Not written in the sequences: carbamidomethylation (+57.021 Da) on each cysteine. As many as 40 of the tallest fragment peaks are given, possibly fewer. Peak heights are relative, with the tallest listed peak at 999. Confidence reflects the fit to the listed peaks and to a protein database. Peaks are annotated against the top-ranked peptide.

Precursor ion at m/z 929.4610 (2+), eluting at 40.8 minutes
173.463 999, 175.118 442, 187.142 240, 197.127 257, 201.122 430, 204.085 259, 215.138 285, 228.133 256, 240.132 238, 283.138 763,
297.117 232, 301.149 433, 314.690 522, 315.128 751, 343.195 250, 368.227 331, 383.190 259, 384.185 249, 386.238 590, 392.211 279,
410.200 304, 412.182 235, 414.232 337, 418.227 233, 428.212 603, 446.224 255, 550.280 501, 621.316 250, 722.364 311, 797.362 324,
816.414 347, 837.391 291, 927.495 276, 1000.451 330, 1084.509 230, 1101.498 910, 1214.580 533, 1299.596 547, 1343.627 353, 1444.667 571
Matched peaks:
- b4-H2O, 315.13
- a5, 418.23
- b5-H2O, 428.21
- b5, 446.22
- y7, 797.36
- y10, 1084.51
- y12, 1299.60
Shortlist:
1. SGSTIINTTSVTAYEGEK	low
Precursor neutral mass: 1856.907 Da

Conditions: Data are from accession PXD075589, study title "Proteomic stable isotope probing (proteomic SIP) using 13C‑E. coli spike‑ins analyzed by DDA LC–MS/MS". Proteolytic enzyme: trypsin. Spectra were recorded on Orbitrap Fusion using HCD fragmentation.